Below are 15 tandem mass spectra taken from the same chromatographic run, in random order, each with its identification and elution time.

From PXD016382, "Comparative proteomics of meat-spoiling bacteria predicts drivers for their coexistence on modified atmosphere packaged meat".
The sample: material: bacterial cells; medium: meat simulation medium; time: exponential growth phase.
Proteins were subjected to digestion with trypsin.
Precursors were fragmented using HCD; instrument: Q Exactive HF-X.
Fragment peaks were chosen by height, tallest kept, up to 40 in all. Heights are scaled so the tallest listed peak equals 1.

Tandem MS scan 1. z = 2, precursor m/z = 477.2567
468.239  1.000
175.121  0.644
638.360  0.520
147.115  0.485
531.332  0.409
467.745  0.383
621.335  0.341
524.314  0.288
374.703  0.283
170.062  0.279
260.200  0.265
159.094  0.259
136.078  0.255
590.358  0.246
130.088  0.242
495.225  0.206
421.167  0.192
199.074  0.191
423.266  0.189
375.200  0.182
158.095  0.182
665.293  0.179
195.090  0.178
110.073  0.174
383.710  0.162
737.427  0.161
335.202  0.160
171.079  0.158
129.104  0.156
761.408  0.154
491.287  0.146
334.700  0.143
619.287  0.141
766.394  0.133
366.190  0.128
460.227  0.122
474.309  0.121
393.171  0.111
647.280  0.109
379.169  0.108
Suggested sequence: ESVNTYIK, probability 0.99
Peak identities:
468.239  1.000 = ?
175.121  0.644 = ?
638.360  0.520 = y5
147.115  0.485 = y1
531.332  0.409 = ?
467.745  0.383 = ?
621.335  0.341 = y5-NH3
524.314  0.288 = y4
374.703  0.283 = ?
170.062  0.279 = ?
260.200  0.265 = y2
159.094  0.259 = ?
136.078  0.255 = immonium Y
590.358  0.246 = ?
130.088  0.242 = y1-NH3
495.225  0.206 = ?
421.167  0.192 = ?
199.074  0.191 = b2-H2O
423.266  0.189 = y3
375.200  0.182 = ?
158.095  0.182 = ?
665.293  0.179 = ?
195.090  0.178 = ?
110.073  0.174 = ?
383.710  0.162 = ?
737.427  0.161 = y6
335.202  0.160 = ?
171.079  0.158 = ?
129.104  0.156 = y1-H2O
761.408  0.154 = ?
491.287  0.146 = ?
334.700  0.143 = ?
619.287  0.141 = ?
766.394  0.133 = ?
366.190  0.128 = ?
460.227  0.122 = ?
474.309  0.121 = ?
393.171  0.111 = ?
647.280  0.109 = ?
379.169  0.108 = int(NTY)
RT: 35.0 min

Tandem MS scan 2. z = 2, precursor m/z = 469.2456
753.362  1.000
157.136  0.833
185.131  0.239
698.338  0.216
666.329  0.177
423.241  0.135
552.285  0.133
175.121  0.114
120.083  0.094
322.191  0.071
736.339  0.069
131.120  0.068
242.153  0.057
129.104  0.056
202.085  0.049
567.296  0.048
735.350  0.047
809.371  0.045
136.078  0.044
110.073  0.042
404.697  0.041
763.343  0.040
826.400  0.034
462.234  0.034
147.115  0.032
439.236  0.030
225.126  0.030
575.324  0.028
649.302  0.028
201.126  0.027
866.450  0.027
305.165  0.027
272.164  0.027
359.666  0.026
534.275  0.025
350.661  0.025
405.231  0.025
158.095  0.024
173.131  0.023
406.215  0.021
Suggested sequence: ALSNETFR, probability 0.99
Peak identities:
753.362  1.000 = y6
157.136  0.833 = a2
185.131  0.239 = b2
698.338  0.216 = ?
666.329  0.177 = y5
423.241  0.135 = y3
552.285  0.133 = y4
175.121  0.114 = y1
120.083  0.094 = immonium F
322.191  0.071 = y2
736.339  0.069 = y6-NH3
131.120  0.068 = ?
242.153  0.057 = ?
129.104  0.056 = ?
202.085  0.049 = int(SN)
567.296  0.048 = ?
735.350  0.047 = y6-H2O
809.371  0.045 = ?
136.078  0.044 = ?
110.073  0.042 = ?
404.697  0.041 = ?
763.343  0.040 = ?
826.400  0.034 = ?
462.234  0.034 = ?
147.115  0.032 = ?
439.236  0.030 = ?
225.126  0.030 = ?
575.324  0.028 = ?
649.302  0.028 = y5-NH3
201.126  0.027 = int(LS)
866.450  0.027 = y7
305.165  0.027 = y2-NH3
272.164  0.027 = b3
359.666  0.026 = ?
534.275  0.025 = y4-H2O
350.661  0.025 = ?
405.231  0.025 = y3-H2O
158.095  0.024 = y1-NH3
173.131  0.023 = int(LS-CO)
406.215  0.021 = y3-NH3
RT: 33.2 min

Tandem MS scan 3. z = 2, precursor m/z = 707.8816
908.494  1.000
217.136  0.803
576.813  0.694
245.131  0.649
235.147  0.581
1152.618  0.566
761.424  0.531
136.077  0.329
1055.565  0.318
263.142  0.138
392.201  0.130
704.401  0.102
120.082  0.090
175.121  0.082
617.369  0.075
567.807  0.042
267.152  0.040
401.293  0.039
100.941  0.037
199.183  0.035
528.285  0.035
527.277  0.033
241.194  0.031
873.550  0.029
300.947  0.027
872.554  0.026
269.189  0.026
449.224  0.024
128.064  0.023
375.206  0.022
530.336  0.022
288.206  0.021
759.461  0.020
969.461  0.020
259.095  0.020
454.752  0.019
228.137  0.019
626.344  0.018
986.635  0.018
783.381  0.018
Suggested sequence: YVPFFGSSELLR, probability 0.99
Peak identities:
908.494  1.000 = y8
217.136  0.803 = ?
576.813  0.694 = y10++
245.131  0.649 = b2-H2O
235.147  0.581 = a2
1152.618  0.566 = y10
761.424  0.531 = y7
136.077  0.329 = immonium Y
1055.565  0.318 = y9
263.142  0.138 = b2
392.201  0.130 = int(PFF)
704.401  0.102 = y6
120.082  0.090 = immonium F
175.121  0.082 = y1
617.369  0.075 = y5
567.807  0.042 = y10-H2O++
267.152  0.040 = ?
401.293  0.039 = y3
100.941  0.037 = ?
199.183  0.035 = ?
528.285  0.035 = y9++
527.277  0.033 = ?
241.194  0.031 = ?
873.550  0.029 = ?
300.947  0.027 = ?
872.554  0.026 = ?
269.189  0.026 = ?
449.224  0.024 = int(PFFG)
128.064  0.023 = ?
375.206  0.022 = ?
530.336  0.022 = y4
288.206  0.021 = y2
759.461  0.020 = ?
969.461  0.020 = ?
259.095  0.020 = ?
454.752  0.019 = y8++
228.137  0.019 = ?
626.344  0.018 = y11++
986.635  0.018 = ?
783.381  0.018 = ?
RT: 59.2 min

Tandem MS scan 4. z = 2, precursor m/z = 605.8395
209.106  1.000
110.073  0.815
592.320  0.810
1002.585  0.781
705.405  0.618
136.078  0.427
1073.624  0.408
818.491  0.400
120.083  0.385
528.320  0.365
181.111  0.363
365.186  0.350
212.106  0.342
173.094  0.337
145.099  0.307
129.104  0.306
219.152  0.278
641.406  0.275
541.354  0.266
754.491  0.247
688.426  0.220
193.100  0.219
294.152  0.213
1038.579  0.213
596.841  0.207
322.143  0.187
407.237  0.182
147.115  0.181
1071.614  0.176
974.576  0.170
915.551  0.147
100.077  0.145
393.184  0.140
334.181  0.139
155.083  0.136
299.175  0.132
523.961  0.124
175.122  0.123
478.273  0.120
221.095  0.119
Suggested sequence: ATGYLIGQLM[+15.9949]K, probability 0.99
Peak identities:
209.106  1.000 = ?
110.073  0.815 = ?
592.320  0.810 = y5
1002.585  0.781 = ?
705.405  0.618 = y6
136.078  0.427 = immonium Y
1073.624  0.408 = ?
818.491  0.400 = y7
120.083  0.385 = ?
528.320  0.365 = y5-CH4SO
181.111  0.363 = ?
365.186  0.350 = a4
212.106  0.342 = b3-H2O
173.094  0.337 = b2
145.099  0.307 = a2
129.104  0.306 = y1-H2O
219.152  0.278 = ?
641.406  0.275 = y6-CH4SO
541.354  0.266 = ?
754.491  0.247 = y7-CH4SO
688.426  0.220 = ?
193.100  0.219 = ?
294.152  0.213 = y2
1038.579  0.213 = y9
596.841  0.207 = ?
322.143  0.187 = int(TGY)
407.237  0.182 = y3
147.115  0.181 = y1
1071.614  0.176 = ?
974.576  0.170 = y9-CH4SO
915.551  0.147 = ?
100.077  0.145 = ?
393.184  0.140 = b4
334.181  0.139 = int(GYL)
155.083  0.136 = b2-H2O
299.175  0.132 = int(IGQ)
523.961  0.124 = ?
175.122  0.123 = ?
478.273  0.120 = ?
221.095  0.119 = ?
Probably mixed in: HASNLFPIVGR/2 at m/z 605.85, with 175.122 y1; 209.106 b2; 541.354 y5; 688.426 y6; 915.551 y8; 1002.585 y9; 1073.624 y10
RT: 46.2 min

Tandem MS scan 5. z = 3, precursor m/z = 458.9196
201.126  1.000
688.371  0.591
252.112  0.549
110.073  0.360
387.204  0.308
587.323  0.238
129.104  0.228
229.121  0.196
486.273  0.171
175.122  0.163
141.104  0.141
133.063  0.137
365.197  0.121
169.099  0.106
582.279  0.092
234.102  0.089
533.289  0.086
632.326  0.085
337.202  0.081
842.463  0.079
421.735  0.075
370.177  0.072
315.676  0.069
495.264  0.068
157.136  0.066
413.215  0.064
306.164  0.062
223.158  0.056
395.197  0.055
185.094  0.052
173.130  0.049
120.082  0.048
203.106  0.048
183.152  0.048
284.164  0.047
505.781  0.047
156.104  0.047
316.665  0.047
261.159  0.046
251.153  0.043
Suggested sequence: GGHIPAPIHSFKN, probability 0.99
Peak identities:
201.126  1.000 = ?
688.371  0.591 = ?
252.112  0.549 = b3
110.073  0.360 = immonium H
387.204  0.308 = ?
587.323  0.238 = ?
129.104  0.228 = ?
229.121  0.196 = ?
486.273  0.171 = ?
175.122  0.163 = ?
141.104  0.141 = ?
133.063  0.137 = y1
365.197  0.121 = b4
169.099  0.106 = ?
582.279  0.092 = ?
234.102  0.089 = b3-H2O
533.289  0.086 = b6
632.326  0.085 = y5
337.202  0.081 = a4
842.463  0.079 = y7
421.735  0.075 = y7++
370.177  0.072 = ?
315.676  0.069 = b7++
495.264  0.068 = y4
157.136  0.066 = ?
413.215  0.064 = ?
306.164  0.062 = ?
223.158  0.056 = ?
395.197  0.055 = ?
185.094  0.052 = ?
173.130  0.049 = ?
120.082  0.048 = immonium F
203.106  0.048 = ?
183.152  0.048 = ?
284.164  0.047 = ?
505.781  0.047 = y9++
156.104  0.047 = ?
316.665  0.047 = y5++
261.159  0.046 = y2
251.153  0.043 = ?
RT: 33.1 min

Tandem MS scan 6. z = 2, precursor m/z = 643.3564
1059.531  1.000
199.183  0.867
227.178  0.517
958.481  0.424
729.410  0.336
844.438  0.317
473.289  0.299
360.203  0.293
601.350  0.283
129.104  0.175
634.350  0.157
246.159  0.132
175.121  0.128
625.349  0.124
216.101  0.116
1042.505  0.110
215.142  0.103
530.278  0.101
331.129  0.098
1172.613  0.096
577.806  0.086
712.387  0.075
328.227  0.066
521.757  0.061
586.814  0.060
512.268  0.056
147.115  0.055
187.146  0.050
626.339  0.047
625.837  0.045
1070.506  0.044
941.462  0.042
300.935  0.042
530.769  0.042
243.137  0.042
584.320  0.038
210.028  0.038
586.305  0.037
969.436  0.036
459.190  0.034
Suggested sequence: ILTNDQQLNAR, probability 0.99
Peak identities:
1059.531  1.000 = y9
199.183  0.867 = a2
227.178  0.517 = b2
958.481  0.424 = y8
729.410  0.336 = y6
844.438  0.317 = y7
473.289  0.299 = y4
360.203  0.293 = y3
601.350  0.283 = y5
129.104  0.175 = ?
634.350  0.157 = parent-H2O++
246.159  0.132 = y2
175.121  0.128 = y1
625.349  0.124 = ?
216.101  0.116 = int(TN)
1042.505  0.110 = y9-NH3
215.142  0.103 = int(LT)
530.278  0.101 = ?
331.129  0.098 = int(TND)
1172.613  0.096 = y10
577.806  0.086 = y10-H2O++
712.387  0.075 = y6-NH3
328.227  0.066 = b3
521.757  0.061 = y9-NH3++
586.814  0.060 = y10++
512.268  0.056 = ?
147.115  0.055 = ?
187.146  0.050 = int(LT-CO)
626.339  0.047 = ?
625.837  0.045 = ?
1070.506  0.044 = ?
941.462  0.042 = y8-NH3
300.935  0.042 = ?
530.769  0.042 = ?
243.137  0.042 = ?
584.320  0.038 = y5-NH3
210.028  0.038 = ?
586.305  0.037 = ?
969.436  0.036 = ?
459.190  0.034 = int(TNDQ)
RT: 33.9 min

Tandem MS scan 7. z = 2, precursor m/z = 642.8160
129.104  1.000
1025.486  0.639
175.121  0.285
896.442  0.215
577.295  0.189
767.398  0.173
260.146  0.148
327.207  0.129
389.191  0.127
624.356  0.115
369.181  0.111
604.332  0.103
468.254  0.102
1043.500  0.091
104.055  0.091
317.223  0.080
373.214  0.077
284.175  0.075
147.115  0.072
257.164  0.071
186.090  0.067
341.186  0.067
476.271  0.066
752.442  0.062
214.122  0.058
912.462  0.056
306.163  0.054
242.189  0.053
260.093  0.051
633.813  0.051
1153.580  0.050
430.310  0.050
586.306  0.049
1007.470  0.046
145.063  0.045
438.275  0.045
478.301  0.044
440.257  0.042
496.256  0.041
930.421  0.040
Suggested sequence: MKEEYQAVMR, probability 0.99
Peak identities:
129.104  1.000 = ?
1025.486  0.639 = y8
175.121  0.285 = y1
896.442  0.215 = y7
577.295  0.189 = y9++
767.398  0.173 = y6
260.146  0.148 = b2
327.207  0.129 = ?
389.191  0.127 = b3
624.356  0.115 = ?
369.181  0.111 = ?
604.332  0.103 = y5
468.254  0.102 = ?
1043.500  0.091 = ?
104.055  0.091 = immonium M
317.223  0.080 = ?
373.214  0.077 = ?
284.175  0.075 = ?
147.115  0.072 = ?
257.164  0.071 = ?
186.090  0.067 = ?
341.186  0.067 = ?
476.271  0.066 = y4
752.442  0.062 = ?
214.122  0.058 = ?
912.462  0.056 = ?
306.163  0.054 = y2
242.189  0.053 = ?
260.093  0.051 = ?
633.813  0.051 = parent-H2O++
1153.580  0.050 = y9
430.310  0.050 = ?
586.306  0.049 = ?
1007.470  0.046 = y8-H2O
145.063  0.045 = ?
438.275  0.045 = ?
478.301  0.044 = ?
440.257  0.042 = ?
496.256  0.041 = ?
930.421  0.040 = ?
RT: 32.9 min

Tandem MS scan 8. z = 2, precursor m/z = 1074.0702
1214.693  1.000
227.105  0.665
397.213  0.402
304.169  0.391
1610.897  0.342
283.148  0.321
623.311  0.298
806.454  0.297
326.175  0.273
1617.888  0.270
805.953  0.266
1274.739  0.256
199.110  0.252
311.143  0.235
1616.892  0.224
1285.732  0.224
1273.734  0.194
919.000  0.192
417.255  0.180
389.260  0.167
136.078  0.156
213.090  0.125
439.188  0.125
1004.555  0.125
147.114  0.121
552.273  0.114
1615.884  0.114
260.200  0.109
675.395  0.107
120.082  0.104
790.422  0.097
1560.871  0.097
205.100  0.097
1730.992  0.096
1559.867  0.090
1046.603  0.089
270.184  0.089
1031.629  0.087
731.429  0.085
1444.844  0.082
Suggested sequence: YFPEPDLAPITIDQTWIK, probability 0.99
Peak identities:
1214.693  1.000 = y10
227.105  0.665 = ?
397.213  0.402 = int(PDLA)
304.169  0.391 = ?
1610.897  0.342 = y14
283.148  0.321 = a2
623.311  0.298 = int(PEPDLA)
806.454  0.297 = y14++ isotope
326.175  0.273 = int(PDL)
1617.888  0.270 = ?
805.953  0.266 = y14++
1274.739  0.256 = ?
199.110  0.252 = ?
311.143  0.235 = b2
1616.892  0.224 = ?
1285.732  0.224 = y11
1273.734  0.194 = ?
919.000  0.192 = y16++
417.255  0.180 = ?
389.260  0.167 = ?
136.078  0.156 = immonium Y
213.090  0.125 = ?
439.188  0.125 = int(PEPD)
1004.555  0.125 = y8
147.114  0.121 = y1
552.273  0.114 = int(PEPDL)
1615.884  0.114 = ?
260.200  0.109 = y2
675.395  0.107 = y5
120.082  0.104 = immonium F
790.422  0.097 = y6
1560.871  0.097 = ?
205.100  0.097 = ?
1730.992  0.096 = ?
1559.867  0.090 = ?
1046.603  0.089 = ?
270.184  0.089 = ?
1031.629  0.087 = ?
731.429  0.085 = ?
1444.844  0.082 = ?
RT: 63.5 min

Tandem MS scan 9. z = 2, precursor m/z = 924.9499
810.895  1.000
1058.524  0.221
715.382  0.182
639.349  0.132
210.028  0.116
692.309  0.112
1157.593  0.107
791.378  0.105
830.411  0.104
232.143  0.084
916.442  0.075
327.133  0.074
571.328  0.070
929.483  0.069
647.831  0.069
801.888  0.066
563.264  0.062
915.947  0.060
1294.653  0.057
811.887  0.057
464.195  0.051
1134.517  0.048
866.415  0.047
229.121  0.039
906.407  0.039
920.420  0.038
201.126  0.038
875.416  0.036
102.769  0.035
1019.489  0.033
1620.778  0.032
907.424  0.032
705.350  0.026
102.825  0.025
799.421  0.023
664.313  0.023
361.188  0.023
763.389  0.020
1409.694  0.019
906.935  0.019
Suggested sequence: VEPNDHVEVDGSPIEGR, probability 0.99
Peak identities:
810.895  1.000 = y15++
1058.524  0.221 = y10
715.382  0.182 = y7
639.349  0.132 = ?
210.028  0.116 = ?
692.309  0.112 = b6
1157.593  0.107 = y11
791.378  0.105 = b7
830.411  0.104 = y8
232.143  0.084 = y2
916.442  0.075 = parent-NH3++
327.133  0.074 = int(PND)
571.328  0.070 = y5
929.483  0.069 = y9
647.831  0.069 = y12++
801.888  0.066 = y15-H2O++
563.264  0.062 = int(PNDHV)
915.947  0.060 = parent-H2O++
1294.653  0.057 = y12
811.887  0.057 = ?
464.195  0.051 = int(PNDH)
1134.517  0.048 = b10
866.415  0.047 = y16-H2O++
229.121  0.039 = b2
906.407  0.039 = ?
920.420  0.038 = b8
201.126  0.038 = a2
875.416  0.036 = y16++
102.769  0.035 = ?
1019.489  0.033 = b9
1620.778  0.032 = y15
907.424  0.032 = ?
705.350  0.026 = y13++
102.825  0.025 = ?
799.421  0.023 = ?
664.313  0.023 = a6
361.188  0.023 = y3
763.389  0.020 = ?
1409.694  0.019 = y13
906.935  0.019 = ?
RT: 36.8 min

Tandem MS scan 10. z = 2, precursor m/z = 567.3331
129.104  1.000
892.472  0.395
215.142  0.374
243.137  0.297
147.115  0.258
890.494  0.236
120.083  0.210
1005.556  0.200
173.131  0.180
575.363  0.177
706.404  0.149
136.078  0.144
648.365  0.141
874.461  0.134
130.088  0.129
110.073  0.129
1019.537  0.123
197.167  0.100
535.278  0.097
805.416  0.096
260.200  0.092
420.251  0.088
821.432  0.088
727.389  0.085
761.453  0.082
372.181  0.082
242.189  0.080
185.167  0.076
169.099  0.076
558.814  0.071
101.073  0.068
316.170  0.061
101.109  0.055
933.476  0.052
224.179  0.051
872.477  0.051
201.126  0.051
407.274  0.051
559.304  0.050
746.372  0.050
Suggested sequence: KLADMPAFIK, probability 0.99
Peak identities:
129.104  1.000 = y1-H2O
892.472  0.395 = y8
215.142  0.374 = ?
243.137  0.297 = ?
147.115  0.258 = y1
890.494  0.236 = ?
120.083  0.210 = immonium F
1005.556  0.200 = y9
173.131  0.180 = ?
575.363  0.177 = y5
706.404  0.149 = y6
136.078  0.144 = ?
648.365  0.141 = ?
874.461  0.134 = b8
130.088  0.129 = y1-NH3
110.073  0.129 = ?
1019.537  0.123 = ?
197.167  0.100 = ?
535.278  0.097 = ?
805.416  0.096 = ?
260.200  0.092 = y2
420.251  0.088 = ?
821.432  0.088 = y7
727.389  0.085 = b7
761.453  0.082 = ?
372.181  0.082 = ?
242.189  0.080 = b2
185.167  0.076 = ?
169.099  0.076 = ?
558.814  0.071 = parent-NH3++
101.073  0.068 = ?
316.170  0.061 = int(PAF)
101.109  0.055 = a1
933.476  0.052 = ?
224.179  0.051 = b2-H2O
872.477  0.051 = ?
201.126  0.051 = ?
407.274  0.051 = y3
559.304  0.050 = ?
746.372  0.050 = ?
Probably mixed in: IEELLDTTAK/2 at m/z 566.81, with 243.137 b2; 372.181 b3; 420.251 y4; 535.278 y5; 648.365 y6; 761.453 y7; 890.494 y8; 1019.537 y9
RT: 46.4 min

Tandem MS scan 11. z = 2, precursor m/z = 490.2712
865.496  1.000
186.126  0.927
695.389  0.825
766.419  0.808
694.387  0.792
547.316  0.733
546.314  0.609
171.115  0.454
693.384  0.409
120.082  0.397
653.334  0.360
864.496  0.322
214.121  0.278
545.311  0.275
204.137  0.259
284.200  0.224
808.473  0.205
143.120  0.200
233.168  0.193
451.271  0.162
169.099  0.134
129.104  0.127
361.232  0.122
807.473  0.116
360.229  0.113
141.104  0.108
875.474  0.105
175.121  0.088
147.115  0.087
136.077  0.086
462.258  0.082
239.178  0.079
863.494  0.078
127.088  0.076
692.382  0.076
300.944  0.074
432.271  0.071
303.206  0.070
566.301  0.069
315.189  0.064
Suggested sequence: NVLSDLYR, probability 0.99
Peak identities:
865.496  1.000 = y7
186.126  0.927 = a2
695.389  0.825 = ?
766.419  0.808 = y6
694.387  0.792 = ?
547.316  0.733 = ?
546.314  0.609 = ?
171.115  0.454 = ?
693.384  0.409 = ?
120.082  0.397 = ?
653.334  0.360 = y5
864.496  0.322 = ?
214.121  0.278 = b2
545.311  0.275 = ?
204.137  0.259 = ?
284.200  0.224 = ?
808.473  0.205 = ?
143.120  0.200 = ?
233.168  0.193 = ?
451.271  0.162 = y3
169.099  0.134 = ?
129.104  0.127 = ?
361.232  0.122 = ?
807.473  0.116 = ?
360.229  0.113 = ?
141.104  0.108 = ?
875.474  0.105 = ?
175.121  0.088 = y1
147.115  0.087 = ?
136.077  0.086 = immonium Y
462.258  0.082 = ?
239.178  0.079 = ?
863.494  0.078 = ?
127.088  0.076 = ?
692.382  0.076 = ?
300.944  0.074 = ?
432.271  0.071 = ?
303.206  0.070 = ?
566.301  0.069 = y4
315.189  0.064 = ?
RT: 48.3 min

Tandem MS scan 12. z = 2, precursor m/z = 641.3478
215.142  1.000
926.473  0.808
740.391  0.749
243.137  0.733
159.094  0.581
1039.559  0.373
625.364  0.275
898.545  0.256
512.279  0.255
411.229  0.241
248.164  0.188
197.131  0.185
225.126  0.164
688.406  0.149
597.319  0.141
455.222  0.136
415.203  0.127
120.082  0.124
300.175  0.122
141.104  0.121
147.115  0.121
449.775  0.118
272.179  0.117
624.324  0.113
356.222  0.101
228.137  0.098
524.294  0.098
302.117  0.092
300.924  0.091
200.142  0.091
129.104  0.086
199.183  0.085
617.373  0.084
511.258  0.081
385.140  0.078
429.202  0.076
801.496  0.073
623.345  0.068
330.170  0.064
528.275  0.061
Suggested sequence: ELLWDLTYTK, probability 0.99
Peak identities:
215.142  1.000 = a2
926.473  0.808 = y7
740.391  0.749 = y6
243.137  0.733 = b2
159.094  0.581 = immonium W
1039.559  0.373 = y8
625.364  0.275 = y5
898.545  0.256 = ?
512.279  0.255 = y4
411.229  0.241 = y3
248.164  0.188 = y2
197.131  0.185 = ?
225.126  0.164 = b2-H2O
688.406  0.149 = ?
597.319  0.141 = ?
455.222  0.136 = y7-NH3++
415.203  0.127 = int(LWD)
120.082  0.124 = ?
300.175  0.122 = int(LW)
141.104  0.121 = ?
147.115  0.121 = y1
449.775  0.118 = ?
272.179  0.117 = int(LW-CO)
624.324  0.113 = ?
356.222  0.101 = b3
228.137  0.098 = ?
524.294  0.098 = b4-H2O
302.117  0.092 = int(WD)
300.924  0.091 = ?
200.142  0.091 = ?
129.104  0.086 = y1-H2O
199.183  0.085 = ?
617.373  0.084 = ?
511.258  0.081 = ?
385.140  0.078 = ?
429.202  0.076 = ?
801.496  0.073 = ?
623.345  0.068 = ?
330.170  0.064 = int(DLT)
528.275  0.061 = ?
RT: 57.2 min

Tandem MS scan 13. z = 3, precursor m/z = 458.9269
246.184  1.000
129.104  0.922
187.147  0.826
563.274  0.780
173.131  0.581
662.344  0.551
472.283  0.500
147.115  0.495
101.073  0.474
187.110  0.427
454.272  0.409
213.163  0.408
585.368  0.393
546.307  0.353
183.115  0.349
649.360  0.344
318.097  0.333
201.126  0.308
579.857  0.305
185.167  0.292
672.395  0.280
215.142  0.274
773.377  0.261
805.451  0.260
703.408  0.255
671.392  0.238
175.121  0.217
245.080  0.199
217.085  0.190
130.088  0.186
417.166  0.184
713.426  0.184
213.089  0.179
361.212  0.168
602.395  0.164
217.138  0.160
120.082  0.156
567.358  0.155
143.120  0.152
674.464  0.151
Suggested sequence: KELTLQVSDDVK, probability 0.99
Peak identities:
246.184  1.000 = y2
129.104  0.922 = y1-H2O
187.147  0.826 = ?
563.274  0.780 = y5
173.131  0.581 = ?
662.344  0.551 = y6
472.283  0.500 = b4
147.115  0.495 = y1
101.073  0.474 = immonium Q
187.110  0.427 = ?
454.272  0.409 = b4-H2O
213.163  0.408 = ?
585.368  0.393 = b5
546.307  0.353 = ?
183.115  0.349 = ?
649.360  0.344 = ?
318.097  0.333 = int(SDD)
201.126  0.308 = ?
579.857  0.305 = ?
185.167  0.292 = ?
672.395  0.280 = ?
215.142  0.274 = ?
773.377  0.261 = y7-NH3
805.451  0.260 = ?
703.408  0.255 = ?
671.392  0.238 = ?
175.121  0.217 = ?
245.080  0.199 = ?
217.085  0.190 = ?
130.088  0.186 = y1-NH3
417.166  0.184 = int(VSDD)
713.426  0.184 = b6
213.089  0.179 = ?
361.212  0.168 = y3
602.395  0.164 = ?
217.138  0.160 = ?
120.082  0.156 = ?
567.358  0.155 = b5-H2O
143.120  0.152 = ?
674.464  0.151 = ?
RT: 39.3 min

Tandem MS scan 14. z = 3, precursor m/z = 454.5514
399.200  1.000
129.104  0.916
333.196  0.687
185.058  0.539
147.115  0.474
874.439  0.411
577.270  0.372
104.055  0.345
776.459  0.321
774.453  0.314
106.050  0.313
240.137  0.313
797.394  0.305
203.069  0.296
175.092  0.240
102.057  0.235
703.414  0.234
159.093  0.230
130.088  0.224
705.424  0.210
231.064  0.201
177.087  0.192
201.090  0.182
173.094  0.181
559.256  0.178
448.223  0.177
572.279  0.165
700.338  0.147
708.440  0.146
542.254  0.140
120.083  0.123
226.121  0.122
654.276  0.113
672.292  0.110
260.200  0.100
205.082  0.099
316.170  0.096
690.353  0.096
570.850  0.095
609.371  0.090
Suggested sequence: DDEKPSLEDWK, probability 0.99
Peak identities:
399.200  1.000 = ?
129.104  0.916 = y1-H2O
333.196  0.687 = y2
185.058  0.539 = ?
147.115  0.474 = y1
874.439  0.411 = y7
577.270  0.372 = y4
104.055  0.345 = ?
776.459  0.321 = ?
774.453  0.314 = ?
106.050  0.313 = ?
240.137  0.313 = ?
797.394  0.305 = ?
203.069  0.296 = a2
175.092  0.240 = ?
102.057  0.235 = immonium E
703.414  0.234 = ?
159.093  0.230 = immonium W
130.088  0.224 = y1-NH3
705.424  0.210 = ?
231.064  0.201 = b2
177.087  0.192 = ?
201.090  0.182 = ?
173.094  0.181 = ?
559.256  0.178 = y4-H2O
448.223  0.177 = y3
572.279  0.165 = ?
700.338  0.147 = ?
708.440  0.146 = ?
542.254  0.140 = int(PSLED)
120.083  0.123 = ?
226.121  0.122 = ?
654.276  0.113 = b6-H2O
672.292  0.110 = b6
260.200  0.100 = ?
205.082  0.099 = ?
316.170  0.096 = y2-NH3
690.353  0.096 = y5
570.850  0.095 = ?
609.371  0.090 = ?
RT: 40.0 min

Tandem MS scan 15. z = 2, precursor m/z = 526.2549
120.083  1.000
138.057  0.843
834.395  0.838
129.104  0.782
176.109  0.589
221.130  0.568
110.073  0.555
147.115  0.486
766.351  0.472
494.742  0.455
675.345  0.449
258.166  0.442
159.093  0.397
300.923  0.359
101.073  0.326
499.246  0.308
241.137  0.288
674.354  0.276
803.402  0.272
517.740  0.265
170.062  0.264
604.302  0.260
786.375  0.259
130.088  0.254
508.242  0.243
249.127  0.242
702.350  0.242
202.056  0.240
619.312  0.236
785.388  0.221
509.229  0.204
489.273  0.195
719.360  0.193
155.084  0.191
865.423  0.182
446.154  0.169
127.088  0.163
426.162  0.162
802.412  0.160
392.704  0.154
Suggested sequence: WVM[+15.9949]GEQSAK, probability 0.99
Peak identities:
120.083  1.000 = ?
138.057  0.843 = ?
834.395  0.838 = ?
129.104  0.782 = y1-H2O
176.109  0.589 = ?
221.130  0.568 = ?
110.073  0.555 = ?
147.115  0.486 = y1
766.351  0.472 = y7
494.742  0.455 = ?
675.345  0.449 = ?
258.166  0.442 = ?
159.093  0.397 = immonium W
300.923  0.359 = ?
101.073  0.326 = ?
499.246  0.308 = ?
241.137  0.288 = ?
674.354  0.276 = ?
803.402  0.272 = ?
517.740  0.265 = parent-NH3++
170.062  0.264 = ?
604.302  0.260 = ?
786.375  0.259 = ?
130.088  0.254 = y1-NH3
508.242  0.243 = ?
249.127  0.242 = ?
702.350  0.242 = ?
202.056  0.240 = ?
619.312  0.236 = y6
785.388  0.221 = ?
509.229  0.204 = ?
489.273  0.195 = ?
719.360  0.193 = ?
155.084  0.191 = ?
865.423  0.182 = y8
446.154  0.169 = ?
127.088  0.163 = ?
426.162  0.162 = ?
802.412  0.160 = ?
392.704  0.154 = ?
RT: 26.4 min